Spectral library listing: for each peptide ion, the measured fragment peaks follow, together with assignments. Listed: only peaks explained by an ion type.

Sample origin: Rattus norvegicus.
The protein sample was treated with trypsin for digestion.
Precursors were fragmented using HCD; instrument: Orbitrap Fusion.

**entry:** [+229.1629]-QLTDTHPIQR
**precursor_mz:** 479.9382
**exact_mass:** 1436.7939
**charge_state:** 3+
# m/z	intensidad	asignación
158.092	9	y1-NH3
175.119	34	y1
183.149	17	internal PI-CO
211.144	5	internal PI
230.170	62	tag ion
239.114	10	internal TH
257.161	7	y4²⁺
286.151	16	y2-NH3
303.178	9	y2
330.234	11	a1
339.203	7	internal PIQ
358.229	44	b1
416.262	13	y3
443.318	4	a2
471.313	21	b2
496.288	13	y4-NH3
513.314	100	y4
572.360	8	b3
650.373	4	y5
669.377	4	b4-H2O
687.387	71	b4
760.440	9	a5
770.424	7	b5-H2O
788.435	13	b5
END
ID confidence: 99%

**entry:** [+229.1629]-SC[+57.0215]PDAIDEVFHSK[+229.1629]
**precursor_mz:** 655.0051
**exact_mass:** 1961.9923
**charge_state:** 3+
# m/z	intensidad	asignación
120.081	17	imm F
201.123	3	internal ID-CO
213.087	9	internal PD
217.082	3	internal DE-CO
225.098	5	internal HS
229.118	7	internal ID
230.170	28	tag ion
245.077	11	internal DE
257.140	6	internal FH-CO
284.124	7	internal PDA
285.135	12	internal FH
289.207	3	a1
291.682	14	y3-H2O²⁺
300.156	3	internal DAI
300.687	25	y3²⁺
317.202	9	b1
358.161	2	internal IDE
365.217	4	y4-H2O²⁺
373.118	2	internal C[+57.0215]PD
374.222	5	y4²⁺
376.276	28	y1
444.155	2	internal C[+57.0215]PDA
445.298	5	y2-H2O
449.238	9	a2
459.223	3	b2-H2O
463.308	100	y2
477.234	44	b2
512.236	3	internal PDAID
582.357	6	y3-H2O
600.368	42	y3
689.313	69	b4
729.425	2	y4-H2O
732.356	7	a5
747.436	24	y4
760.351	64	b5
845.440	4	a6
846.505	4	y5
873.435	14	b6
975.547	3	y6
988.462	44	b7
1089.509	7	a8
1090.576	4	y7
1117.504	34	b8
1188.577	3	a9
1216.573	8	b9
1363.641	3	b10
END
ID confidence: 99%

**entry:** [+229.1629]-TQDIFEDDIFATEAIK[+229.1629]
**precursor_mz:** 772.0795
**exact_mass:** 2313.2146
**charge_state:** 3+
# m/z	intensidad	asignación
120.081	77	imm F
173.093	8	internal AT
230.171	62	tag ion
249.124	9	internal FE-CO
277.118	13	internal FE
376.277	99	y1
489.361	40	y2
560.398	47	y3
574.306	58	b3
659.393	12	a4
687.390	62	b4
689.442	11	y4
790.491	17	y5
834.458	29	b5
861.529	9	y6
963.501	15	b6
1008.597	12	y7
1078.533	20	b7
1193.556	100	b8
1306.638	17	b9
END
ID confidence: 99%

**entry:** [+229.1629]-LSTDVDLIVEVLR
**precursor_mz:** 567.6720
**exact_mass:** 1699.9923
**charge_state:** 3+
# m/z	intensidad	asignación
175.119	40	y1
230.170	62	tag ion
288.203	13	y2
315.260	13	a1
342.202	10	internal DLI
343.255	35	b1
387.271	11	y3
430.288	8	b2
516.314	31	y4
615.383	76	y5
646.362	62	b4
728.467	28	y6
860.458	100	b6
973.541	15	b7
END
ID confidence: 99%